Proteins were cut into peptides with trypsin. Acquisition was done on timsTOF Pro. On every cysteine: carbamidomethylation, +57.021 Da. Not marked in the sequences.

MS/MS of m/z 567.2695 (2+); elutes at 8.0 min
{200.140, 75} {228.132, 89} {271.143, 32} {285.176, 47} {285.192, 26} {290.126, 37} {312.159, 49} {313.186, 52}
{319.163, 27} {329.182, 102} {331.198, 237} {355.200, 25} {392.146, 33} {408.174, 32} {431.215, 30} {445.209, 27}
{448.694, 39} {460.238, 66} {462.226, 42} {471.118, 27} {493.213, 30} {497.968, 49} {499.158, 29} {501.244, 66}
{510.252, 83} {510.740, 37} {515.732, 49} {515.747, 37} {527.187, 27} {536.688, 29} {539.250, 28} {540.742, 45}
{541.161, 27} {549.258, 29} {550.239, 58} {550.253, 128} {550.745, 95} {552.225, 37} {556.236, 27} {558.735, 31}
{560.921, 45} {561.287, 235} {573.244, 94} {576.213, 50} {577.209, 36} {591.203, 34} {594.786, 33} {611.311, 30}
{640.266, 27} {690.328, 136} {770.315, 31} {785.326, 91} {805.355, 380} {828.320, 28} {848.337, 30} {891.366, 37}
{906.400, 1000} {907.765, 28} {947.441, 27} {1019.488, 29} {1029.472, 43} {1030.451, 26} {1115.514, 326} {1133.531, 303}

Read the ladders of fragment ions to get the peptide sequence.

Precursor at m/z 567.2695 and 2+, hence neutral mass 1132.524 Da.

In the y series, reading runs from the C-terminus and begins at water plus a proton (19.018):
y ion 331.198: +312.180 = a stretch that the mass alone does not identify
y ion 460.238: +129.040 = E
y ion 561.287: +101.049 = T
y ion 690.328: +129.041 = E
y ion 805.355: +115.027 = D
y ion 906.400: +101.045 = T
y ion 1019.488: +113.088 = L/I
Step from the last y ion to MH+: 114.04 = N

b series read N-terminus first; origin at a proton (1.007):
b2 228.132: +227.125 = a gap consistent with A + R, or L/I + N, or Q + V
b3 329.182: +101.050 = T
b5 573.244: +244.062 = a gap consistent with D + E

Reading, N- to C-terminus: NLTDETE[gap 312.180] (unresolved stretches are given as masses). Read L as L or I.

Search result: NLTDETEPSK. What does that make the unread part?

PSK weighs 312.180, for the gap of 312.180.
The peptide's calculated mass is 1132.525 Da.

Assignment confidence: 99%
Explained peaks: a2 200.140 | b2 228.132 | b3-NH3 312.159 | y3-H2O 313.186 | b3 329.182 | y3 331.198 | y4 460.238 | y9-H2O 2+ 501.244 | y9 2+ 510.252 | y5 561.287 | b5 573.244 | y6 690.328 | b7-H2O 785.326 | y7 805.355 | y8 906.400 | y9 1019.488 | precursor 1133.531